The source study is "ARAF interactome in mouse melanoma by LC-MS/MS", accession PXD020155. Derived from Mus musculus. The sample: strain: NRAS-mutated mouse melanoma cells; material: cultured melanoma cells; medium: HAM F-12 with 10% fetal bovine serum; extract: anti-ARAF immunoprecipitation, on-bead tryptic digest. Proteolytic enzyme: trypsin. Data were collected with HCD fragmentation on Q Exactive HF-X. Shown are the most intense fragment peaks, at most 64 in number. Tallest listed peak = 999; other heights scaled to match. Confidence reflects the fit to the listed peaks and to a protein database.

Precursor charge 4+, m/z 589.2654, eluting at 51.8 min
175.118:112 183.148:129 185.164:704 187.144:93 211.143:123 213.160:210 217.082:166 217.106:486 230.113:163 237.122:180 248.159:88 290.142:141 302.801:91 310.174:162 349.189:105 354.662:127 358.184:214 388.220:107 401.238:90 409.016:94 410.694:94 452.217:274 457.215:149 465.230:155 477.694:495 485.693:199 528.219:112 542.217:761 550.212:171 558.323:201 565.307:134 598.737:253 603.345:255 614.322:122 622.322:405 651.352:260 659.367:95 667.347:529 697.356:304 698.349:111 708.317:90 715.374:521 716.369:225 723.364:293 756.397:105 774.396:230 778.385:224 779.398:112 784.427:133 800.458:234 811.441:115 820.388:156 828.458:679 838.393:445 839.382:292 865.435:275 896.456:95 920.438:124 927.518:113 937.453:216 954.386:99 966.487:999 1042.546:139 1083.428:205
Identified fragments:
* 290.142 = b5++
* 310.174 = y2
* 354.662 = b6++
* 457.215 = y3
* 465.230 = b4
* 477.694 = b8++
* 542.217 = b9++
* 667.347 = y5
* 708.317 = b6
* 778.385 = y6-NH3
* 896.456 = y7
* 954.386 = b8
* 1083.428 = b9
Putative peptide: RNGHNEMDEPMFTQPLM[+15.9949]YK
Certainty: 99%
Modified residues: oxidation on M17; Theoretical neutral mass: 2353.0290 Da; Explained intensity: 22%; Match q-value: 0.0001; Taxon: Mus musculus; Observed mass: 2353.032 Da; Residues whose order the peaks leave open: R1-H4, M7-D8, P10-F12, T13-Q14, P15-L16, Y18-K19